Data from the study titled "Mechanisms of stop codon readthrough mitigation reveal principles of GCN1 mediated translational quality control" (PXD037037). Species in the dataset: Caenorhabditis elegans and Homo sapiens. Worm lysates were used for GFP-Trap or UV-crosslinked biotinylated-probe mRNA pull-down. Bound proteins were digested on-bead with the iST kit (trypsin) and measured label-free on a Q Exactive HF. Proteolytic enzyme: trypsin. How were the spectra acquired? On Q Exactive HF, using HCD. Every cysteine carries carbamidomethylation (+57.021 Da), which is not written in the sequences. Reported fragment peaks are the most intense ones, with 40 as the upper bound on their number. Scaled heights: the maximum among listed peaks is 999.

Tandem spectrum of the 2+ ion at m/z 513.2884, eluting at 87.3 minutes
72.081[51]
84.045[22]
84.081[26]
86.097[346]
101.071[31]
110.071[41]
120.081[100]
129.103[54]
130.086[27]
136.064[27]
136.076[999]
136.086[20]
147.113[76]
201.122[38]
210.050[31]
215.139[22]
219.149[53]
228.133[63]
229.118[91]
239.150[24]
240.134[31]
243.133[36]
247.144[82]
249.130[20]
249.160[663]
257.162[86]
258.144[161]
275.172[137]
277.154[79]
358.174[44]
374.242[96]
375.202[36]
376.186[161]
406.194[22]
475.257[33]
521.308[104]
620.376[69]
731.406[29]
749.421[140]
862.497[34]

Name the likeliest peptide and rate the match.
{"YIEVFVQK": 0.99}

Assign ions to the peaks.
136.076  imm(Y)
249.160  a2
86.097  imm(L/I)
258.144  y2-NH3
376.186  EVF internal
749.421  y6
275.172  y2
521.308  y4
120.081  imm(F)
374.242  y3
229.118  EV internal
257.162  y2-H2O
247.144  VF internal
277.154  b2
147.113  y1
620.376  y5
228.133  VQ internal
129.103  y1-H2O
219.149  VF-CO internal
72.081  imm(V)
358.174  EVF-H2O internal
201.122  EV-CO internal
375.202  FVQ internal
243.133  IE internal
862.497  y7
475.257  EVFV internal
101.071  imm(Q)
731.406  y6-H2O
130.086  y1-NH3
84.081  imm(K-NH3)
406.194  b3
84.045  imm(E-H2O)
215.139  IE-CO internal

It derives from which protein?
Probable clathrin heavy chain 1 (chc-1, P34574, Caenorhabditis elegans), residues 801 to 808.

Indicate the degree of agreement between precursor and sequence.
The error is +2.8 ppm relative to the theoretical m/z of 513.2869.

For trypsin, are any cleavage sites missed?
No.